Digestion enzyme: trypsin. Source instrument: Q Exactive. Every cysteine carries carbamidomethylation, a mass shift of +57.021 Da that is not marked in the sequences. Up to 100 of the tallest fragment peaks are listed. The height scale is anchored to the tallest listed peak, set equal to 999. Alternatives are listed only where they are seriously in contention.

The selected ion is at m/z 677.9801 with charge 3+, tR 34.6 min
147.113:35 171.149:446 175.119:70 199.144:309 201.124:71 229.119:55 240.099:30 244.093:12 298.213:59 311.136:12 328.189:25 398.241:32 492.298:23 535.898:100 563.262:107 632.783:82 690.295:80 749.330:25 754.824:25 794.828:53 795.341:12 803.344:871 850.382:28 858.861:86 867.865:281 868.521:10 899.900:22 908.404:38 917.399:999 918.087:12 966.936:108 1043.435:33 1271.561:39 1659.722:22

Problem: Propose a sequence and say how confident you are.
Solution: VVVEPEDREETADCVER 0.99

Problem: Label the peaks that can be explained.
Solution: 917.399 [y15²⁺] | 803.344 [y13²⁺] | 171.149 [a2] | 199.144 [b2] | 867.865 [y14²⁺] | 966.936 [y16²⁺] | 563.262 [y4] | 858.861 [y14-H2O²⁺] | 632.783 [y10²⁺] | 690.295 [y11²⁺] | 201.124 [internal VE-CO] | 175.119 [y1] | 298.213 [b3] | 229.119 [internal VE] | 794.828 [y13-NH3²⁺] | 754.824 [y12²⁺] | 749.330 [y6] | 328.189 [internal VVE]

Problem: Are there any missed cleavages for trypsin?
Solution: Cleavage did not occur after R8; the total is 1.

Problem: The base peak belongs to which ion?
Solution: The annotation at m/z 917.399 is y15²⁺, which stands for the last 15 residues (VEPEDREETADCVER), charge 2+.

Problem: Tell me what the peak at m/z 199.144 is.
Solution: m/z 199.144 is due to b2, that is, the first 2 residues (VV), charge 1+.